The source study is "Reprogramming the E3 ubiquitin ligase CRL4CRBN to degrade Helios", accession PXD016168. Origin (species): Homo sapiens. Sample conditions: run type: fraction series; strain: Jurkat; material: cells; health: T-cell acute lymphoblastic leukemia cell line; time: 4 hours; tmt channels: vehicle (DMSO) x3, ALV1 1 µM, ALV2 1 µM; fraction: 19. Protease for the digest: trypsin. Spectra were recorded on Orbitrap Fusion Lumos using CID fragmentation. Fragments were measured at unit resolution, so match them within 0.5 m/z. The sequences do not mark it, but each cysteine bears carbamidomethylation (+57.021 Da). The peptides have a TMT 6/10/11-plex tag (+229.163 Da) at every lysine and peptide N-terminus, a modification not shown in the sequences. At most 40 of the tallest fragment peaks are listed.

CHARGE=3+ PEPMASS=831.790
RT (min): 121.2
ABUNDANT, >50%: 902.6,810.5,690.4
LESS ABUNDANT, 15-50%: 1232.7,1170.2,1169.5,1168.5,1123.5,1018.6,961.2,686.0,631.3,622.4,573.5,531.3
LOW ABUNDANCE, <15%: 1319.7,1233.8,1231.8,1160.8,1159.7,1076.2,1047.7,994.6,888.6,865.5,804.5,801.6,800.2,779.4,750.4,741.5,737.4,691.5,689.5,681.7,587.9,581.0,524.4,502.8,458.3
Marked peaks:
mz,ion
690.4,y4
1047.7,y5
524.4,y5^2+
1160.8,y6
686.0,y8^2+
750.4,y9^2+
961.2,y12^2+
1018.6,y13^2+
1076.2,y14^2+
458.3,b2
573.5,b3
865.5,b5
994.6,b6
1123.5,b7
902.6,b11^2+
741.5,y9-H2O^2+
581.0,y6^2+ or y11-H2O^3+
691.5,y4 iso1
Plausible peptides:
1. IDDYEEEPILKPGCK: 99%
Source protein: Ubiquitin carboxyl-terminal hydrolase 34 (USP34, Q70CQ2); Residues: 1718-1732; Taxon: Homo sapiens; Measured neutral mass: 2492.348 Da; Order not shown by the fragments: Y4-E5, P8-I9, P12-K15